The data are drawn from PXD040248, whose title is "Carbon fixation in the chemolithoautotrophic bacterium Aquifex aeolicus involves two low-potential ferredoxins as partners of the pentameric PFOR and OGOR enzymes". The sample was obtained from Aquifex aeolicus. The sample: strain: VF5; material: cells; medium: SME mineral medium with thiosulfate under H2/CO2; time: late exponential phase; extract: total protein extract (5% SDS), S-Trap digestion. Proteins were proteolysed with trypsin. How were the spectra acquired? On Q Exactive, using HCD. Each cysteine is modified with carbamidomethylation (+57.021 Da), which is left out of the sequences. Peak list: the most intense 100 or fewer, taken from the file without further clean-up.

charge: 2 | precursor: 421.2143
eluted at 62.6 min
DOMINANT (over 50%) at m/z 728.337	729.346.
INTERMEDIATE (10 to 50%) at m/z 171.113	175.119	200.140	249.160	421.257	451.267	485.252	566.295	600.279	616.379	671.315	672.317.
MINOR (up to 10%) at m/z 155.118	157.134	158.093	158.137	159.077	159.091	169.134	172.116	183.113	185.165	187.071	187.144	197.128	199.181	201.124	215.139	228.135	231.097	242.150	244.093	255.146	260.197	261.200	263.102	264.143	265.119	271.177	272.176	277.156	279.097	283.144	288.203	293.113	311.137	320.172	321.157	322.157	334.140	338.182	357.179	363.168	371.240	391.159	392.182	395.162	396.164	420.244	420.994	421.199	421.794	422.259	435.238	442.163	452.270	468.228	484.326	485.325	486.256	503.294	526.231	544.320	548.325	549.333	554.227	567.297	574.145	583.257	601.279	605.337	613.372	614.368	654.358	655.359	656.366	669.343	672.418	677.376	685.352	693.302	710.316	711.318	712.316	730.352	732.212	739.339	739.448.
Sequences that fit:
- LGADFYR (prob. 0.99)
Formula: C39H56N10O11
Calculated mass: 840.4130 Da
Share of listed intensity explained: 61%
Organism: Aquifex aeolicus
Neutral mass: 840.414 Da
Order not shown by the fragments: none
Peaks accounted for: 175.119 y1, 338.182 y2, 485.252 y3, 600.279 y4, 671.315 y5, 728.337 y6, 171.113 b2, 242.150 b3, 357.179 b4, 158.093 y1-NH3, 320.172 y2-H2O, 321.157 y2-NH3, 468.228 y3-NH3, 583.257 y4-NH3, 711.318 y6-NH3, 159.077 internal AD-CO, 187.071 internal AD, 244.093 internal GAD, 263.102 internal DF, 283.144 internal FY-CO, 311.137 internal FY, 334.140 internal ADF, 391.159 internal GADF, 172.116 b2 isotope, 322.157 y2-NH3 isotope, 486.256 y3 isotope, 601.279 y4 isotope, 672.317 y5 isotope, 712.316 y6-NH3 isotope, 729.346 y6 isotope, 730.352 y6 2nd isotope